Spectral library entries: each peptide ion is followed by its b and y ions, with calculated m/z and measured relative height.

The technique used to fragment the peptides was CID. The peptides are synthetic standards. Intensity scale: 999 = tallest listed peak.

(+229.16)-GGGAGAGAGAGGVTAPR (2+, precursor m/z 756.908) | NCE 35
Mz 272.172 Int 153 y(2)
Mz 287.192 Int 129 b(1)
Mz 343.209 Int 176 y(3)
Mz 344.213 Int 153 b(2)
Mz 364.706 Int 118 y(8)++
Mz 393.217 Int 270 y(9)++
Mz 401.235 Int 270 b(3)
Mz 428.735 Int 259 y(10)++
Mz 444.257 Int 470 y(4)
Mz 457.246 Int 282 y(11)++
Mz 472.272 Int 411 b(4)
Mz 492.765 Int 24 y(12)++
Mz 529.293 Int 423 b(5)
Mz 543.325 Int 71 y(5)
Mz 600.330 Int 752 b(6)
Mz 613.815 Int 71 y(16)++
Mz 657.352 Int 846 b(7)
Mz 728.389 Int 999 b(8)

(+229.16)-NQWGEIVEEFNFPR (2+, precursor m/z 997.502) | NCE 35
Mz 344.213 Int 290 b(1)
Mz 419.240 Int 100 y(3)
Mz 472.272 Int 529 b(2)
Mz 533.283 Int 80 y(4)
Mz 575.798 Int 20 y(9)++
Mz 640.320 Int 10 y(10)++
Mz 658.351 Int 360 b(3)
Mz 680.352 Int 879 y(5)
Mz 715.372 Int 190 b(4)
Mz 809.394 Int 859 y(6)
Mz 844.415 Int 999 b(5)
Mz 938.437 Int 390 y(7)
Mz 957.499 Int 789 b(6)
Mz 1037.505 Int 470 y(8)
Mz 1056.568 Int 659 b(7)
Mz 1150.589 Int 669 y(9)
Mz 1185.610 Int 719 b(8)
Mz 1279.632 Int 170 y(10)
Mz 1314.653 Int 579 b(9)
Mz 1336.653 Int 949 y(11)
Mz 1461.721 Int 110 b(10)
Mz 1522.733 Int 579 y(12)
Mz 1575.764 Int 190 b(11)
Mz 1650.791 Int 110 y(13)
Mz 1722.833 Int 210 b(12)
Mz 1819.885 Int 90 b(13)

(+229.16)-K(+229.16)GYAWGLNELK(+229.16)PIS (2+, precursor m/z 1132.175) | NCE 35
Mz 587.428 Int 80 b(1)
Mz 600.363 Int 10 y(9)++
Mz 644.450 Int 20 b(2)
Mz 673.445 Int 60 y(4)
Mz 674.893 Int 20 b(8)++
Mz 739.414 Int 40 b(9)++
Mz 786.529 Int 50 y(5)
Mz 795.956 Int 40 b(10)++
Mz 807.513 Int 60 b(3)
Mz 878.550 Int 80 b(4)
Mz 915.571 Int 20 y(6)
Mz 974.585 Int 999 b(11)++
Mz 1023.111 Int 70 b(12)++
Mz 1029.614 Int 40 y(7)
Mz 1064.629 Int 100 b(5)
Mz 1079.653 Int 450 b(13)++
Mz 1121.651 Int 10 b(6)
Mz 1199.720 Int 50 y(9)
Mz 1234.735 Int 50 b(7)
Mz 1348.778 Int 50 b(8)
Mz 1385.799 Int 40 y(10)
Mz 1456.836 Int 30 y(11)
Mz 1477.820 Int 110 b(9)
Mz 1590.904 Int 100 b(10)
Mz 1676.921 Int 40 y(13)
Mz 1948.162 Int 20 b(11)

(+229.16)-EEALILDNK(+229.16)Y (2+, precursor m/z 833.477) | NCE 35
Mz 359.213 Int 60 b(1)
Mz 488.255 Int 130 b(2)
Mz 539.339 Int 70 y(2)
Mz 559.292 Int 140 b(3)
Mz 589.853 Int 10 y(8)++
Mz 653.382 Int 999 y(3)
Mz 654.374 Int 320 y(9)++
Mz 672.377 Int 310 b(4)
Mz 742.940 Int 310 b(9)++
Mz 768.409 Int 350 y(4)
Mz 785.461 Int 380 b(5)
Mz 881.493 Int 260 y(5)
Mz 898.545 Int 240 b(6)
Mz 994.577 Int 120 y(6)
Mz 1013.572 Int 709 b(7)
Mz 1107.661 Int 60 y(7)
Mz 1127.615 Int 30 b(8)
Mz 1178.698 Int 80 y(8)
Mz 1307.741 Int 30 y(9)

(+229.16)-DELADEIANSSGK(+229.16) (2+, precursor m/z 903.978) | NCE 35
Mz 345.197 Int 110 b(1)
Mz 376.276 Int 80 y(1)
Mz 433.297 Int 70 y(2)
Mz 474.240 Int 220 b(2)
Mz 520.329 Int 70 y(3)
Mz 587.324 Int 170 b(3)
Mz 607.361 Int 150 y(4)
Mz 658.361 Int 170 b(4)
Mz 721.404 Int 180 y(5)
Mz 731.883 Int 70 y(12)++
Mz 773.388 Int 999 b(5)
Mz 792.441 Int 380 y(6)
Mz 1015.515 Int 260 b(7)
Mz 1034.568 Int 539 y(8)
Mz 1086.552 Int 150 b(8)
Mz 1149.595 Int 170 y(9)
Mz 1200.595 Int 110 b(9)
Mz 1220.632 Int 170 y(10)
Mz 1287.627 Int 40 b(10)
Mz 1333.716 Int 130 y(11)
Mz 1374.659 Int 30 b(11)
Mz 1431.680 Int 50 b(12)
Mz 1462.759 Int 110 y(12)

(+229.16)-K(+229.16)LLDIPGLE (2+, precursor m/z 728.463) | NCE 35
Mz 261.145 Int 20 y(2)
Mz 415.219 Int 360 y(4)
Mz 464.815 Int 999 b(4)++
Mz 521.357 Int 400 b(5)++
Mz 528.303 Int 140 y(5)
Mz 569.884 Int 70 b(6)++
Mz 587.428 Int 40 b(1)
Mz 598.394 Int 290 b(7)++
Mz 654.936 Int 609 b(8)++
Mz 700.512 Int 60 b(2)
Mz 813.596 Int 50 b(3)
Mz 928.623 Int 440 b(4)
Mz 1041.707 Int 579 b(5)
Mz 1195.781 Int 10 b(7)

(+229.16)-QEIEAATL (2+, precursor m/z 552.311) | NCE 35
Mz 233.150 Int 238 y(2)
Mz 304.187 Int 24 y(3)
Mz 375.224 Int 24 y(4)
Mz 487.271 Int 999 b(2)
Mz 504.266 Int 71 y(5)
Mz 600.355 Int 48 b(3)
Mz 729.398 Int 95 b(4)
Mz 800.435 Int 119 b(5)
Mz 871.472 Int 619 b(6)

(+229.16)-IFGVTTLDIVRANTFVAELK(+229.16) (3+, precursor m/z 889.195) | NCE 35
Mz 343.254 Int 150 b(1)
Mz 345.223 Int 10 y(4)++
Mz 376.276 Int 230 y(1)
Mz 489.360 Int 220 y(2)
Mz 490.323 Int 150 b(2)
Mz 518.816 Int 20 y(7)++
Mz 547.344 Int 110 b(3)
Mz 611.356 Int 20 y(9)++
Mz 618.402 Int 180 y(3)
Mz 646.413 Int 200 b(4)
Mz 689.440 Int 230 y(4)
Mz 722.940 Int 70 b(11)++
Mz 738.940 Int 40 y(11)++
Mz 747.460 Int 120 b(5)
Mz 758.458 Int 80 b(12)++
Mz 788.508 Int 140 y(5)
Mz 795.482 Int 749 y(12)++
Mz 815.480 Int 110 b(13)++
Mz 848.508 Int 130 b(6)
Mz 852.996 Int 180 y(13)++
Mz 866.004 Int 60 b(14)++
Mz 909.538 Int 70 y(14)++
Mz 935.576 Int 120 y(6)
Mz 939.538 Int 120 b(15)++
Mz 960.062 Int 90 y(15)++
Mz 961.592 Int 50 b(7)
Mz 989.072 Int 130 b(16)++
Mz 1010.586 Int 310 y(16)++
Mz 1024.591 Int 120 b(17)++
Mz 1036.624 Int 80 y(7)
Mz 1060.120 Int 80 y(17)++
Mz 1076.619 Int 509 b(8)
Mz 1088.631 Int 599 y(18)++
Mz 1145.654 Int 210 b(19)++
Mz 1150.667 Int 70 y(8)
Mz 1162.165 Int 999 y(19)++
Mz 1189.703 Int 70 b(9)
Mz 1221.704 Int 90 y(9)
Mz 1288.771 Int 40 b(10)
Mz 1377.805 Int 20 y(10)
Mz 1704.985 Int 10 y(13)

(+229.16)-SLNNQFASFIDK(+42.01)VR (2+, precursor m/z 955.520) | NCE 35
Mz 317.202 Int 150 b(1)
Mz 430.286 Int 180 b(2)
Mz 444.293 Int 999 y(3)
Mz 544.329 Int 220 b(3)
Mz 559.320 Int 170 y(4)
Mz 658.372 Int 320 b(4)
Mz 672.404 Int 120 y(5)
Mz 786.431 Int 440 b(5)
Mz 819.472 Int 260 y(6)
Mz 906.504 Int 400 y(7)
Mz 933.499 Int 480 b(6)
Mz 977.541 Int 450 y(8)
Mz 1004.536 Int 420 b(7)
Mz 1091.568 Int 260 b(8)
Mz 1124.610 Int 589 y(9)
Mz 1238.637 Int 200 b(9)
Mz 1252.668 Int 180 y(10)
Mz 1351.721 Int 250 b(10)
Mz 1366.711 Int 250 y(11)
Mz 1466.748 Int 879 b(11)
Mz 1480.754 Int 320 y(12)
Mz 1593.838 Int 180 y(13)
Mz 1636.853 Int 100 b(12)
Mz 1735.922 Int 200 b(13)